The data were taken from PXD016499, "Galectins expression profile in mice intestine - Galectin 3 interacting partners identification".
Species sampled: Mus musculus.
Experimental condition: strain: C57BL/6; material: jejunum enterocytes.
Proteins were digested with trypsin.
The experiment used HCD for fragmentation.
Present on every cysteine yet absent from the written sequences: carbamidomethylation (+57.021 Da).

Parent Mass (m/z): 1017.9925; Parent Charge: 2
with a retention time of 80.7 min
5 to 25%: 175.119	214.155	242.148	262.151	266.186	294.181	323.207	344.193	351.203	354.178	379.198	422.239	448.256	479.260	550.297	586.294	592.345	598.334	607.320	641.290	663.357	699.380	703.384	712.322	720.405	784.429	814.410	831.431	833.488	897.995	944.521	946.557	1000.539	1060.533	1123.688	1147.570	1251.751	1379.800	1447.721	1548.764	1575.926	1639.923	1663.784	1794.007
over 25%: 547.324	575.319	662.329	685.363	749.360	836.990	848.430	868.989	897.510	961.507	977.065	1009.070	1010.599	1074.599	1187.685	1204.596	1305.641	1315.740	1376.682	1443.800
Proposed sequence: GTGGVDTAATGSVFDISNLD(-18.01)R
Assignment confidence: 0.55
Close rivals: GTGGVDTAATGSVFDIS(-18.01)NLDR, probability 0.35
These differ only in where the modification sits.
Source protein: Creatine kinase U-type, mitochondrial (Ckmt1, P30275); Protein positions: 355-375; Neutral mass: 2033.970 Da
Assignments, assuming the first: y1 (175.119); b5-H2O (354.178); y5 (586.294); b8-H2O (641.290); y6 (699.380); b9-H2O (712.322); y7 (814.410); y9 (1060.533); y10 (1147.570); y11 (1204.596); y12 (1305.641); y13 (1376.682); y14 (1447.721); y15 (1548.764); y16 (1663.784)